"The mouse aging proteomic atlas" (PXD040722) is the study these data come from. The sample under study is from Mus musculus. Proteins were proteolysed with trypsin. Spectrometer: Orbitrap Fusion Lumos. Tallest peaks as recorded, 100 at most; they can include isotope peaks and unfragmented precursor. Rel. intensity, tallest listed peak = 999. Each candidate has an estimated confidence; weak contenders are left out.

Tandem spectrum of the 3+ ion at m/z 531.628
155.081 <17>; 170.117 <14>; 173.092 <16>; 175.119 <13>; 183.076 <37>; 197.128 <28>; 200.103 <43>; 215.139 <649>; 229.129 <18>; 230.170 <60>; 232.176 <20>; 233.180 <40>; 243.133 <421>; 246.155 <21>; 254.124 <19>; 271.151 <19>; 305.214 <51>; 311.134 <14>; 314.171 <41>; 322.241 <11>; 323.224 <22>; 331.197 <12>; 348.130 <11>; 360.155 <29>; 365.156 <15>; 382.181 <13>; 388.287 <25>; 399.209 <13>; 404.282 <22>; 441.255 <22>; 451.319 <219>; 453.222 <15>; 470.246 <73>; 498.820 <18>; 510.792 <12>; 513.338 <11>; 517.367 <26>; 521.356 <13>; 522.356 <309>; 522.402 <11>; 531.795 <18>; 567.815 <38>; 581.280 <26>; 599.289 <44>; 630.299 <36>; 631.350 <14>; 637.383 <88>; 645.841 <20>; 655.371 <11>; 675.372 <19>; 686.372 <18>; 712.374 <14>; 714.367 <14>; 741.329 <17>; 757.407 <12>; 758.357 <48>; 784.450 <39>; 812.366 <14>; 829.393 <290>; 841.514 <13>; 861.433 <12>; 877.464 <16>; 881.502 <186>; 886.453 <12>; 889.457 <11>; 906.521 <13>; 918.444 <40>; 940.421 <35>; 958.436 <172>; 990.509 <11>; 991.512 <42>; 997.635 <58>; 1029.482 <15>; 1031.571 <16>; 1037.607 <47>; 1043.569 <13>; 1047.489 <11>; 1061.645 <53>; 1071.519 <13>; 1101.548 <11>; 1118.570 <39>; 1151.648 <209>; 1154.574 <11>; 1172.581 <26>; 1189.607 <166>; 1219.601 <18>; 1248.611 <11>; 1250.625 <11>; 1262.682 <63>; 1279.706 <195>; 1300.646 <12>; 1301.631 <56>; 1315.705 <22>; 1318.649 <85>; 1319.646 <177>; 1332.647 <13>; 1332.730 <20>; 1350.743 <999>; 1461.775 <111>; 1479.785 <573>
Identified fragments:
  200.103 AQ internal
  215.139 a2
  243.133 b2
  271.151 NR internal
  305.214 whole tag
  314.171 b3
  360.155 PFD internal
  399.209 QNR internal
  441.255 y5^2+
  451.319 y1
  470.246 AQNR internal
  510.792 y6-NH3^2+
  522.356 y2
  567.815 y7-NH3^2+
  631.350 y8-H2O^2+
  637.383 y3
  712.374 b6
  784.450 y4
  881.502 y5
  1037.607 y6
  1071.519 b9
  1151.648 y7
  1262.682 y8-NH3
  1279.706 y8
  1332.730 y9-H2O
  1350.743 y9
  1461.775 y10-H2O
  1479.785 y10
Matches: {"IEAQNRPFDAK(+304.21)": "99%"}
Protein match: Myosin-2 (Myh2, G3UW82) | Position in protein: 25-35 | Species: Mus musculus